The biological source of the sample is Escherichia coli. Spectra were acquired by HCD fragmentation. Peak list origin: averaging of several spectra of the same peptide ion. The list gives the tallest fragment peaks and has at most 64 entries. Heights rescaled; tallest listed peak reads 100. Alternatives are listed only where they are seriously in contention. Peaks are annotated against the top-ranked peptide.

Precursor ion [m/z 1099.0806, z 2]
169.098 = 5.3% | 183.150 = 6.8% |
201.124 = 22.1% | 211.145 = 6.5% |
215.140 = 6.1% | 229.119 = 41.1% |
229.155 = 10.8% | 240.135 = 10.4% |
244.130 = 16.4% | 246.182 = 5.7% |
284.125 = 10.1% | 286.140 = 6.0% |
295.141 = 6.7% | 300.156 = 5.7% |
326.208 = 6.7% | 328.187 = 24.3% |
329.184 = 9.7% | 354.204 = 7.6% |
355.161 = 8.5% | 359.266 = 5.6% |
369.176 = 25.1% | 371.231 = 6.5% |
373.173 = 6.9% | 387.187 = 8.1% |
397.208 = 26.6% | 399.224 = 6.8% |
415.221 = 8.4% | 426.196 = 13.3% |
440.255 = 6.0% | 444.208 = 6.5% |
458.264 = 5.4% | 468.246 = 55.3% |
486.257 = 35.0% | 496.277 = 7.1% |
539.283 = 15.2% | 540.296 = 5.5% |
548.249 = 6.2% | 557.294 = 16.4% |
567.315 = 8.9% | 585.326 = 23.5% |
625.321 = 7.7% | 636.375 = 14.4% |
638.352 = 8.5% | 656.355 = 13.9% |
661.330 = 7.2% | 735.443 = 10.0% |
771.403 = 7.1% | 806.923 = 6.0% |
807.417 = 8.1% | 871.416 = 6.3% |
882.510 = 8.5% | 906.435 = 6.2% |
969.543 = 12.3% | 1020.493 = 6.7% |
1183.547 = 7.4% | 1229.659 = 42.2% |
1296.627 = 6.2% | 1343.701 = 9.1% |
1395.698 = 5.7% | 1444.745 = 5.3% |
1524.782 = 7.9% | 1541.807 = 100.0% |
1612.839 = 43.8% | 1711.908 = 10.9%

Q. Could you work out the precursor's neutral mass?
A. Taking the proton mass 1.00728 off the m/z and then multiplying by 2 gives 2196.147 Da.

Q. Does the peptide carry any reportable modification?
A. Modifications to report: none.

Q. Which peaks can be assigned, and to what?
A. {"internal AP": 169.098, "a2+": 201.124, "b2+": 229.119, "y2-NH3+": 229.155, "y2+": 246.182, "b3+": 328.187, "internal SAVA": 329.184, "y3+": 359.266, "internal LVSA": 371.231, "b4-H2O+": 397.208, "b4+": 415.221, "a5+": 458.264, "b5-H2O+": 468.246, "b5+": 486.257, "b6-H2O+": 567.315, "b6+": 585.326, "y5+": 636.375, "b7-H2O+": 638.352, "y6+": 735.443, "y13++": 771.403, "y14++": 806.923, "y14++ M+1": 807.417, "y7+": 882.510, "y8+": 969.543, "y10+": 1229.659, "y11+": 1343.701, "y12+": 1444.745, "y13-NH3+": 1524.782, "y13+": 1541.807, "y14+": 1612.839, "y15+": 1711.908}

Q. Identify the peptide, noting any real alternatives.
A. DLVSAVAPTNPYSFVNYLVK
Confidence in the match: 0.99
Other possibilities: none

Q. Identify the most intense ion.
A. The peak at m/z 1541.807 is y13+: the last 13 residues (PTNPYSFVNYLVK), charge 1+.

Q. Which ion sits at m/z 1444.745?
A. That's y12+ at m/z 1444.745, in other words the last 12 residues (TNPYSFVNYLVK), charge 1+.

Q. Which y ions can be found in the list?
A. y2, y3, y5, y6, y7, y8, y10, y11, y12, y13, y14 and y15.

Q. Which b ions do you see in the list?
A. b2, b3, b4, b5 and b6.